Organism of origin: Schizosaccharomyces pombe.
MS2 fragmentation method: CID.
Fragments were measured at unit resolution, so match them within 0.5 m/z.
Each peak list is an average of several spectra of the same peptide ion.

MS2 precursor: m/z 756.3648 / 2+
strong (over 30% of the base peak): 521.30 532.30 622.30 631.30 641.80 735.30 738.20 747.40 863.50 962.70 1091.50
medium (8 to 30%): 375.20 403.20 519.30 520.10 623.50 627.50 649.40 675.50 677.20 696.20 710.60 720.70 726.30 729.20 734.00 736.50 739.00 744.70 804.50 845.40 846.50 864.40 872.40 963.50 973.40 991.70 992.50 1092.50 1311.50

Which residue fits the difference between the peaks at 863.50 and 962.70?
The gap equals 99.20 and corresponds to valine (V), which has a residue mass of 99.07.

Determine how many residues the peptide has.
Number of residues: 14.

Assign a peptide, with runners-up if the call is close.
EAGYEVQLTSETGK [confident, 99%]

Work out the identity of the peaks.
403.20 is b4-H2O; 521.30 is y5; 532.30 is b5-H2O; 622.30 is y6; 631.30 is b6-H2O; 649.40 is b6; 735.30 is y7; 747.40 is parent-H2O++; 845.40 is y8-H2O; 846.50 is y8-NH3; 863.50 is y8; 864.40 is y8 M+1; 872.40 is b8-H2O; 962.70 is y9; 973.40 is b9-H2O; 991.70 is b9; 1091.50 is y10; 1092.50 is y10 M+1; 1311.50 is y12

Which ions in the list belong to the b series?
b6 and b9.

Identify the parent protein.
Glutathione-independent glyoxalase hsp3101 (hsp3101, O74914), residues 41 to 54.